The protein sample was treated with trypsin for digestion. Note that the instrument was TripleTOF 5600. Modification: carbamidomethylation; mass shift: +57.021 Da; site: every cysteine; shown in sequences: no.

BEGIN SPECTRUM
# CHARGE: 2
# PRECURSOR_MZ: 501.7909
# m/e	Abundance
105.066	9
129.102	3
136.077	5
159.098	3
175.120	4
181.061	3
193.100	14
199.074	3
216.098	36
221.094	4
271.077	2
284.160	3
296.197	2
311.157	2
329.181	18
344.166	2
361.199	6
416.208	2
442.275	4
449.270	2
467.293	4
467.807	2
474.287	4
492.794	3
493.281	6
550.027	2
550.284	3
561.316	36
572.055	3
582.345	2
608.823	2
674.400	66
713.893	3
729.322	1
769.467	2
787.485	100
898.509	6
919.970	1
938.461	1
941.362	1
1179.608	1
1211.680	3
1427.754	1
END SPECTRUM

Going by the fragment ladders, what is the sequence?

Taking the precursor at m/z 501.7909 with its charge of 2+, we get a neutral mass of 1001.567 Da.

y fragments, read from the C-terminus, starting with one water and one proton (19.018):
y1 175.120: +156.102 = R
y2 361.199: +186.079 = W
y3 474.287: +113.088 = L/I
y4 561.316: +87.029 = S
y5 674.400: +113.084 = L/I
y6 787.485: +113.085 = L/I
Interval from the last y ion to the full peptide (MH+): 215.09 = a mass that would fit N + T, or Q + S

The b series goes from the N-terminus, and its starting value is a proton (1.007):
b2 216.098: +215.091 = a mass that would fit N + T, or Q + S
b3 329.181: +113.083 = L/I

Reading, N- to C-terminus: (215.091 Da)LLSLWR (unresolved stretches are given as masses). L is written for L/I.

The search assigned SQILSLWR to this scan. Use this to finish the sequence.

- SQ: calculated 215.091, observed 215.091
The whole peptide comes to 1001.566 Da, against 1001.567 measured.

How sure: almost certain
Labelled peaks: {"175.120": "y1", "199.074": "b2-NH3", "216.098": "b2", "329.181": "b3", "361.199": "y2", "449.270": "y7-H2O^2+", "474.287": "y3", "493.281": "prec-NH3^2+", "561.316": "y4", "674.400": "y5", "769.467": "y6-H2O", "787.485": "y6", "898.509": "y7-NH3"}